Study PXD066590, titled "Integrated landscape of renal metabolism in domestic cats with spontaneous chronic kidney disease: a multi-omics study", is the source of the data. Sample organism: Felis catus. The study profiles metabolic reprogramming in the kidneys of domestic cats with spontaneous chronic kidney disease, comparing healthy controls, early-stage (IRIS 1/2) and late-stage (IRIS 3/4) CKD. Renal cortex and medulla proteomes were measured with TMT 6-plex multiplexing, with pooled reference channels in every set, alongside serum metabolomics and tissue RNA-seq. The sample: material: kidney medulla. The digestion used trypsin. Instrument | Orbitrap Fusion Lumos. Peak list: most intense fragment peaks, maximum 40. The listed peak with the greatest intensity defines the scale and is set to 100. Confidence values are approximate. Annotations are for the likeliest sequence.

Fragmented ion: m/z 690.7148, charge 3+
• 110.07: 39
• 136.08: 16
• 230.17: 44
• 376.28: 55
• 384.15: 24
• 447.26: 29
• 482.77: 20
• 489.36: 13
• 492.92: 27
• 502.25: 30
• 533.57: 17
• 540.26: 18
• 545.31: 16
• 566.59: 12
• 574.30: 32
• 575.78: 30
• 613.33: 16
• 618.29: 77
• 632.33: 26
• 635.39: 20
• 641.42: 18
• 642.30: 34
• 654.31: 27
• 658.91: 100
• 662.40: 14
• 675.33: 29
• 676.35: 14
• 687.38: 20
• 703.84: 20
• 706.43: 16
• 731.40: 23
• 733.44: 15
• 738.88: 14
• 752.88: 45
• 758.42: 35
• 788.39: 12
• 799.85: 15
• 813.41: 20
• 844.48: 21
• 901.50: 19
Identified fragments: immonium Y at 136.08, whole tag at 230.17, y1 at 376.28, b4 at 632.33, y4 at 635.39, y5 at 706.43, b5 at 731.40, b6 at 844.48, b7 at 901.50
Top hit: (tmt)-MVGDVIGAQTYASTAK(tmt)
Assignment confidence: probable
Formula: C85[13C]8H154N20[15N]2O28S
Error: -0.3 ppm
Intensity explained: 22%
Backbone bonds with an ion: 7 of 15
Source protein: Interferon-induced transmembrane protein 3 (A0ABI7W5J6)
Taxon: Felis catus
Neutral mass: 2069.123 Da
Stretches of unproven order: M1-D4, A8-Y11, S13-A15